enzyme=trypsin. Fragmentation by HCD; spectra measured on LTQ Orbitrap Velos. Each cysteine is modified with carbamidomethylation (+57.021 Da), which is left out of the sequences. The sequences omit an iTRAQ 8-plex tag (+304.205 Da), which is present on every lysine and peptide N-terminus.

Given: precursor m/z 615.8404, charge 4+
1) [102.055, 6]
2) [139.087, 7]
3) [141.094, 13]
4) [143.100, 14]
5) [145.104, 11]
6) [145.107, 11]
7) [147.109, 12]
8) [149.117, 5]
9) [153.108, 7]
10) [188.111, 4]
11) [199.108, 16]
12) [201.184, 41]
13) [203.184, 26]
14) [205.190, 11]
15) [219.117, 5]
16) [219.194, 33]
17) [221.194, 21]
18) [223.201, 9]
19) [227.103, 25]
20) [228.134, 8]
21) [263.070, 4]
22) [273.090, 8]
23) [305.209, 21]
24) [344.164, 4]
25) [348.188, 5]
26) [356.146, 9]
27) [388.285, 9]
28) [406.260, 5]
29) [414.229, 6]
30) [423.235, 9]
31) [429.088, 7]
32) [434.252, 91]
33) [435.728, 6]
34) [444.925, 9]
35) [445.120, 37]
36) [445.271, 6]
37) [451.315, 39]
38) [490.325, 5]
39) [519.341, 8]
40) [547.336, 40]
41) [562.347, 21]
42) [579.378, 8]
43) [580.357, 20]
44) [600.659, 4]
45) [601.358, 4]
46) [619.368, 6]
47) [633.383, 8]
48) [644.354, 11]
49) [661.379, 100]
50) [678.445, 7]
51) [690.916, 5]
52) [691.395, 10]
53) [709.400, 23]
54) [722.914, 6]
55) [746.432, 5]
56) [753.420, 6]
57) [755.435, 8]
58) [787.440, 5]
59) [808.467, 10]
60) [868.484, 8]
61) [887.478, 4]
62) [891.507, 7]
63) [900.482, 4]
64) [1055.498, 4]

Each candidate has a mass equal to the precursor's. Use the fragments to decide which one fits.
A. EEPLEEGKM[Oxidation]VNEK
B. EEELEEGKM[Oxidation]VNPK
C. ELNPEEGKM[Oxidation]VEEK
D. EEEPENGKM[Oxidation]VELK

C fits best.

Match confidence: very strong
Annotated peaks: immonium E 102.055, int. PE-CO 199.108, int. PE 227.103, int. LN 228.134, cleaved tag 305.209, int. PEE 356.146, a1 406.260, b1 434.252, y1 451.315, int. GK 490.325, a2 519.341, b2 547.336, y2-H2O 562.347, y2 580.357, y10+++ 600.659, int. EGK-H2O 601.358, int. EGK 619.368, a3 633.383, b3-NH3 644.354, b3 661.379, y7-CH4SO++ 690.916, y3-H2O 691.395, y3 709.400, y7++ 722.914, b8++ 753.420, y8-CH4SO++ 755.435, y8++ 787.440, y4 808.467, y10-CH4SO++ 868.484, b5 887.478, y5-CH4SO 891.507, y10++ 900.482